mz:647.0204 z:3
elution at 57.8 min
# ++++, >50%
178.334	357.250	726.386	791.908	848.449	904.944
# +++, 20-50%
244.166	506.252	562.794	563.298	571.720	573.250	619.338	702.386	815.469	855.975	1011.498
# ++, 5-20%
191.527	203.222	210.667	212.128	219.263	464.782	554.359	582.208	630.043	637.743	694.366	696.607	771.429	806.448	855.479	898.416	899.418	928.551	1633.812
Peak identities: 357.250: y3, 815.469: y7, 855.975: y15 2+, 702.386: y6, 1011.498: b9, 244.166: y2, 573.250: b5, 928.551: y8, 464.782: y8 2+, 898.416: b8
Best hit: VESEQPDLIILDVMLPK
Certainty: 0.99
Formula: C87H147N19O28S
Monoisotopic mass: 1938.0384 Da
Share of listed intensity explained: 30%
Cleavages seen: 8 of 16
Neutral mass: 1938.039 Da

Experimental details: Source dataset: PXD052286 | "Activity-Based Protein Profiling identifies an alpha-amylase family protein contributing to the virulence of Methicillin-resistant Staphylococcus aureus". Taxon: Staphylococcus aureus. Recorded for this sample: strain: USA300 JE2; material: cells; medium: tryptic soy agar with 100 mM MgCl2; time: 24 h growth; extract: streptavidin enrichment of probe-labelled proteins. Proteolysis was carried out with trypsin. The fragmentation method was CID, and the measurements were made on LTQ Orbitrap.